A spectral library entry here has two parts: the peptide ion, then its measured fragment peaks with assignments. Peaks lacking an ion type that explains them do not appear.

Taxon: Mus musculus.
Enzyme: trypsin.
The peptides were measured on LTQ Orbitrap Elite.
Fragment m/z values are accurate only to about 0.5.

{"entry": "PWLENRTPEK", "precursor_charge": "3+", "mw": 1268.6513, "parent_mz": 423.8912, "mass_to_charge": [147.07, 256.15, 284.13, 372.84, 397.32, 398.78, 437.52, 484.90, 493.94, 498.15, 526.27, 562.53, 587.10], "i": [9, 9, 24, 55, 10, 5, 10, 13, 100, 11, 11, 58, 98], "ann": ["y(1)", "a(2)", "b(2)", "y(6)(2+)", "b(3)", "b(6)(2+)", "y(7)(2+)", "y(8)-H2O(2+)", "y(8)(2+)", "b(8)(2+) or a(4)", "b(4)", "b(9)(2+)", "y(9)(2+)"]}
Match probability: 0.99